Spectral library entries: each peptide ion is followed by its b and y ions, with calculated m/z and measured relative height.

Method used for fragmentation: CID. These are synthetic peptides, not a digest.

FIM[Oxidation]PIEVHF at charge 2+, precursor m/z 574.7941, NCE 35
166.09 1 y1
261.16 14 b2
303.15 4 y2
322.67 1 y5++
371.20 1 y6++
402.21 8 y3
408.20 64 b3
444.72 67 y7++
492.25 16 b8++
501.26 9 y8++
505.25 1 b4
531.26 10 y4
618.33 4 b5
644.34 1 y5
741.39 100 y6
747.37 4 b6
846.44 2 b7
888.43 39 y7
983.50 2 b8
1001.51 1 y8

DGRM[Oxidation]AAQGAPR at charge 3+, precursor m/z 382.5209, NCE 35
136.59 1 y2++
165.08 1 b3++
172.11 1 y3++
173.06 1 b2
175.12 5 y1
238.60 1 b4++
264.65 20 y5++
272.17 14 y2
274.12 3 b5++
300.17 12 y6++
309.64 65 b6++
329.16 5 b3
335.69 2 y7++
343.21 10 y3
373.67 100 b7++
400.23 82 y4
402.18 6 b8++
409.20 4 y8++
437.70 12 b9++
476.19 5 b4
486.22 2 b10++
487.25 3 y9++
515.76 1 y10++
528.29 52 y5
547.23 4 b5
599.33 3 y6
618.27 15 b6
803.35 1 b8
874.38 1 b9

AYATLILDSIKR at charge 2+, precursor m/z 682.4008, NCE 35
235.11 9 b2
303.21 6 y2
306.14 6 b3
366.22 1 y6++
407.19 10 b4
416.30 3 y3
422.77 6 y7++
479.31 6 y8++
503.33 45 y4
520.28 19 b5
529.83 36 y9++
565.35 61 y10++
595.34 2 b11++
618.36 55 y5
633.36 22 b6
646.88 11 y11++
731.44 100 y6
746.44 7 b7
844.53 96 y7
861.47 12 b8
948.50 1 b9
957.61 38 y8
1058.66 21 y9
1061.59 1 b10
1129.69 15 y10
1189.68 1 b11
1292.76 1 y11

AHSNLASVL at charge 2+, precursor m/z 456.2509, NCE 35
132.10 4 y1
209.10 1 b2
231.17 14 y2
262.13 1 b5++
296.14 1 b3
297.65 3 b6++
318.20 10 y3
341.17 3 b7++
389.24 6 y4
390.70 100 b8++
410.18 1 b4
420.73 1 y8++
502.32 1 y5
523.26 8 b5
594.30 24 b6
616.37 1 y6
681.33 31 b7
703.40 1 y7
780.40 57 b8